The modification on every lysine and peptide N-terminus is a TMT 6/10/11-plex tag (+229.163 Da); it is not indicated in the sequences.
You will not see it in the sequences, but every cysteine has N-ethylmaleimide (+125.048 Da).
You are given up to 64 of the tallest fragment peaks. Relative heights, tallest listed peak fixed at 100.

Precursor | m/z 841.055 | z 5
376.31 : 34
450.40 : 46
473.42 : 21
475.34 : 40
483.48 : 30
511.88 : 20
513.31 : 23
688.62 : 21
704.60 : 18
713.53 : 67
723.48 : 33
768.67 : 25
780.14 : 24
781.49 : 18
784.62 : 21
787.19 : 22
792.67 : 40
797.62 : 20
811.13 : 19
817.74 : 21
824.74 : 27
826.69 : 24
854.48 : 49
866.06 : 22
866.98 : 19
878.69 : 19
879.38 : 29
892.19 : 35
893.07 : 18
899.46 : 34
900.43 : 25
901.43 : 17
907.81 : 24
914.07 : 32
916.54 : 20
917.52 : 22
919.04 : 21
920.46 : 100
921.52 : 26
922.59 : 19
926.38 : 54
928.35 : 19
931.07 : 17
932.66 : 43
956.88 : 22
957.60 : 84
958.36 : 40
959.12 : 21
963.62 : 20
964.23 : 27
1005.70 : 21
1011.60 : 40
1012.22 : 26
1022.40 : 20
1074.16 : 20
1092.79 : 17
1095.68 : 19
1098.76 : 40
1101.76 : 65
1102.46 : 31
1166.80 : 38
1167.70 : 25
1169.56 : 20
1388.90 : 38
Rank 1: LGLPIGQGGFGCIYLADTNSSKPVGSDAPCVVK
Reliability: 90%
Lower-ranked matches: n/a
Modified residues: only the fixed ones | Molecular formula: C180[13C]12H305N42[15N]3O55S2 | Explained intensity: 27% | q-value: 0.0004 | Source protein: Serine/threonine-protein kinase VRK1 (Vrk1, Q80X41) | Measured neutral mass: 4200.239 Da | Residues the ladder does not order: L1-L3, P4-I5, G6-Q7, G8-F10, G11-Y14, L15-S20, P23-A28, P29-V31
Marked peaks: 376.31 y1; 475.34 y2; 899.46 y5; 450.40 y5++; 713.53 y11++; 892.19 y12++; 824.74 y19+++; 1011.60 y23+++; 1098.76 y26+++; 513.31 b3; 723.48 b5; 1169.56 b10; 1166.80 b20++; 1388.90 b22++

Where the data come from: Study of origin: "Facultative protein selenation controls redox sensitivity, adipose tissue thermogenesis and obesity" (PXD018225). Organism(s): Mus musculus. The peptides come from proteins digested with trypsin. Data were collected with CID fragmentation on LTQ Orbitrap Velos. Fragments were measured at unit resolution, so match them within 0.5 m/z.